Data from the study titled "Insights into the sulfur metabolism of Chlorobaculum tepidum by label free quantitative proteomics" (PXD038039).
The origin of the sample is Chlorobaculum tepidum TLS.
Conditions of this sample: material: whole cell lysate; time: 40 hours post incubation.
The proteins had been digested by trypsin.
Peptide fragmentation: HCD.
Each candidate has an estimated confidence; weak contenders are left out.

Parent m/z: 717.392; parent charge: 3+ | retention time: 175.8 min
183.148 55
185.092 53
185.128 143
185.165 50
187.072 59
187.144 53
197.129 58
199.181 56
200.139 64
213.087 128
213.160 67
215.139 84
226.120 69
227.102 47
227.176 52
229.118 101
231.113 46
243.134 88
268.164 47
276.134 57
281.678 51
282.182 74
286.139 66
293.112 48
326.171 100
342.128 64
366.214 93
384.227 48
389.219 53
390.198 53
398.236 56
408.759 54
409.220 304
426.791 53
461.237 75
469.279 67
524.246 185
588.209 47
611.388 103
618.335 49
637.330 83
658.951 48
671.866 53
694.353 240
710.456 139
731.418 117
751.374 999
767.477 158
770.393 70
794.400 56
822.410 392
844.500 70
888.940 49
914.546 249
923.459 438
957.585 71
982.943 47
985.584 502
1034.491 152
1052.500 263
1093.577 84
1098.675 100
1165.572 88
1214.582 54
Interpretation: KLGQLAVGFALETAGGIDYAR, secure
Modified residues: none | Calculated mass: 2149.1532 Da | Explained intensity: 69% | Cleavages seen: 13 of 20 | Protein's organism: Chlorobaculum tepidum | Measured neutral mass: 2149.154 Da
Peak labels:
internal LA 185.128
internal LE-28 215.139
internal ID 229.118
internal LE 243.134
internal GFA 276.134
b3-17 282.182
internal GID 286.139
internal GFAL 389.219
y3 409.220
internal FALE 461.237
y4 524.246
b6 611.388
y5 637.330
y6 694.353
b7 710.456
y7 751.374
b8 767.477
y15^2 770.393
y8 822.410
b9 914.546
y9 923.459
a10 957.585
b10 985.584
y10-18 1034.491
y10 1052.500
b11 1098.675